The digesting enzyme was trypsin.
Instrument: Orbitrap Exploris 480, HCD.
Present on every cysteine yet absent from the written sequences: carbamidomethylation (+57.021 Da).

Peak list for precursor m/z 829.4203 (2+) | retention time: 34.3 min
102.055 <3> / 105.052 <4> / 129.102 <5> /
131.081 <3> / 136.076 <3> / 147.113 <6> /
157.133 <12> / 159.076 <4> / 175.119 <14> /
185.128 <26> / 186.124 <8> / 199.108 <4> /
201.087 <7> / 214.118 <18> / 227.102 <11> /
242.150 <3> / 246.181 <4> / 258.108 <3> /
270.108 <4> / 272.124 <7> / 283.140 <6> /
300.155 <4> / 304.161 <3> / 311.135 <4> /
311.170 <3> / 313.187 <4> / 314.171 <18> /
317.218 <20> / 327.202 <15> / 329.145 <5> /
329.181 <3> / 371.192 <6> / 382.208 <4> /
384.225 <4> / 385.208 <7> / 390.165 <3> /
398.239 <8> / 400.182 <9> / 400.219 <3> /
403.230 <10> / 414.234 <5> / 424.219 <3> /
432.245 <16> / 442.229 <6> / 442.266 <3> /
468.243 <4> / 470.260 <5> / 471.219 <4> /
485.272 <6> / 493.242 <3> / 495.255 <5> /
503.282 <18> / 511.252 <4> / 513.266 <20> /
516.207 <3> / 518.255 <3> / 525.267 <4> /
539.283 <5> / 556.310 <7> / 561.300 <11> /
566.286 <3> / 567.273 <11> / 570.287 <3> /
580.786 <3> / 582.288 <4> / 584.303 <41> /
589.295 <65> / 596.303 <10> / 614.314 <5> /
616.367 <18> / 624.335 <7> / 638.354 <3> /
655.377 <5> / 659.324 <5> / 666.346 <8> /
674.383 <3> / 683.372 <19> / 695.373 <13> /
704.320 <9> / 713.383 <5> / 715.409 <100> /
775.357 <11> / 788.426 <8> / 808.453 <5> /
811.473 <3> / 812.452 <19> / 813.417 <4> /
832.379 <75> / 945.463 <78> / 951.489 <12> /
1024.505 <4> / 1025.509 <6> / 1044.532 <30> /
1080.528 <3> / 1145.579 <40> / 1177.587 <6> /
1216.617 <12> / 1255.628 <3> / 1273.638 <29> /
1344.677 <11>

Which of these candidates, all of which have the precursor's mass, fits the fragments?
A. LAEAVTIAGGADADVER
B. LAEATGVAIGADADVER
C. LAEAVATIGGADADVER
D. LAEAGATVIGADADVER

Result: D, LAEAGATVIGADADVER. How many b and y ions match? 14 for A, 16 for B, 14 for C and 21 for D.

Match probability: 99%
Peak labels: imm. E at 102.055, a2 at 157.133, y1 at 175.119, b2 at 185.128, int(AE) at 201.087, int(IGA) at 242.150, int(EAG) at 258.108, int(AEA) at 272.124, y2 at 304.161, b3 at 314.171, int(AEAG) at 329.145, int(GATV) at 329.181, b4 at 385.208, y3 at 403.230, a5 at 414.234, b5-H2O at 424.219, b5 at 442.229, a6 at 485.272, b6-H2O at 495.255, b6 at 513.266, y4 at 518.255, y5 at 589.295, b7-H2O at 596.303, b7 at 614.314, b8-H2O at 695.373, y6 at 704.320, b8 at 713.383, y7 at 775.357, b9-H2O at 808.453, y8 at 832.379, y9 at 945.463, y10 at 1044.532, y11 at 1145.579, y12 at 1216.617, y13 at 1273.638, y14 at 1344.677